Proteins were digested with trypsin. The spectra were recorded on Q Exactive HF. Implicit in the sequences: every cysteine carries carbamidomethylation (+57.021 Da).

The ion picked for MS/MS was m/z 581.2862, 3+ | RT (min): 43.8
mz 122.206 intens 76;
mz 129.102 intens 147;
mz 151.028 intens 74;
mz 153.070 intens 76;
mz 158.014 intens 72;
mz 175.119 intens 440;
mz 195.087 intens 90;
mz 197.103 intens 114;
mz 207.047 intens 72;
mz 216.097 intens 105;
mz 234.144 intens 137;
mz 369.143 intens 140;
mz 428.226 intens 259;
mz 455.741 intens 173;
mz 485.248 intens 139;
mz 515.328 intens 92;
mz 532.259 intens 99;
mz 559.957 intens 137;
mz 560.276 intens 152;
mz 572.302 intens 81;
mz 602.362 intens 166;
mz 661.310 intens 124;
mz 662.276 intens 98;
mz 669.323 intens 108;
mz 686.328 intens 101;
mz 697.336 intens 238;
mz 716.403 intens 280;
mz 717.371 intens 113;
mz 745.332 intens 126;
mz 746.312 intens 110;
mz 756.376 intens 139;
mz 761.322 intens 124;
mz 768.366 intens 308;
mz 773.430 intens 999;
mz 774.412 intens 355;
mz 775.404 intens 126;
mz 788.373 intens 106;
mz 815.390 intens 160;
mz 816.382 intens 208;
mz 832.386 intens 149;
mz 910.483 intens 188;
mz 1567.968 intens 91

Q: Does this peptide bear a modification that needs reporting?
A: Modified: yes (oxidation on M6).

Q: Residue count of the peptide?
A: Length: 16 residues.

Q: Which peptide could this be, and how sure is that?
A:
#1 GRVDGM[+15.9949]EAHGNSQIVR, almost certain, 99%

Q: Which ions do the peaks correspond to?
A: y1 (175.119) | internal HG (195.087) | b2-NH3 (197.103) | internal SQ (216.097) | b4 (428.226) | y8++ (455.741) | b5 (485.248) | y4 (515.328) | y5 (602.362) | y6 (716.403) | b7 (761.322) | b8-CH4SO (768.366) | y7 (773.430) | y8 (910.483)

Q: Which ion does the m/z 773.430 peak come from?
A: The identity of the m/z 773.430 peak is y7: the last 7 residues (GNSQIVR), charge 1+.

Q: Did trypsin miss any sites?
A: missed=1; after R2.

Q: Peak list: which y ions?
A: y1, y4, y5, y6, y7 and y8.